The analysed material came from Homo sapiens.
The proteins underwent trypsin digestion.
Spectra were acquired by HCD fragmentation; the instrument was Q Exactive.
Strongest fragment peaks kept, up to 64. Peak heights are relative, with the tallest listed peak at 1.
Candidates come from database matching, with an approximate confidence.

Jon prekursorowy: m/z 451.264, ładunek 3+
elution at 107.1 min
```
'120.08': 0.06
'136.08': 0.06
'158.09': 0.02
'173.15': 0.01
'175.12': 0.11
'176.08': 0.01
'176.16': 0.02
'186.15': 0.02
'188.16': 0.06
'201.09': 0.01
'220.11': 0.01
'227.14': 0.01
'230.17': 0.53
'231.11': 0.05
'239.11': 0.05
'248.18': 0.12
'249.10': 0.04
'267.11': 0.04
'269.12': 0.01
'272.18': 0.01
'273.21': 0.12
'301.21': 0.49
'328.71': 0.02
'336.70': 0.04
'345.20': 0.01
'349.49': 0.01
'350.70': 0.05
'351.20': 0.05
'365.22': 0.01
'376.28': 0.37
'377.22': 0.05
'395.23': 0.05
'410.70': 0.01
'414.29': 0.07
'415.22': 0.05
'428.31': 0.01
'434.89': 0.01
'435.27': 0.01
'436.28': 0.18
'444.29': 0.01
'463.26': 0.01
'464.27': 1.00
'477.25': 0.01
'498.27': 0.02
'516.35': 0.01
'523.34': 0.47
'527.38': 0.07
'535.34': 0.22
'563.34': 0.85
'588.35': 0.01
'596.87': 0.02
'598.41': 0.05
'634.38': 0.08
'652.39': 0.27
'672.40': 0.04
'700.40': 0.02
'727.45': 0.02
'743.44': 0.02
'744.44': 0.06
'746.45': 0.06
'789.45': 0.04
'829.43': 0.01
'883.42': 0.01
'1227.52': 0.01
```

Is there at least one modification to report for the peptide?
Yes. To report: a TMT 6/10/11-plex tag on the N-terminus and a TMT 6/10/11-plex tag on K7.

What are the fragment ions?
464.27 → b_2
563.34 → b_3
230.17 → whole tag
301.21 → b_1
523.34 → y_2
376.28 → y_1
652.39 → y_3
535.34 → a_3
436.28 → a_2
273.21 → a_1
634.38 → y_3-H2O
136.08 → Y immonium
120.08 → F immonium
395.23 → y_4++
239.11 → int. HE-CO
350.70 → b_4++
415.22 → b_5++
789.45 → y_4
672.40 → a_4
249.10 → int. HE-H2O
267.11 → int. HE
700.40 → b_4
829.43 → b_5

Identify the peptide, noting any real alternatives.
[TMT6plex]-AYVHEFK[TMT6plex]
Probability: 0.99

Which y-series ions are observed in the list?
y1, y2, y3 and y4.

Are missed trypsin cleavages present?
There are none.

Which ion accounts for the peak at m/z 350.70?
Assignment for m/z 350.70: b_4++, i.e. the first 4 residues (AYVH), charge 2+.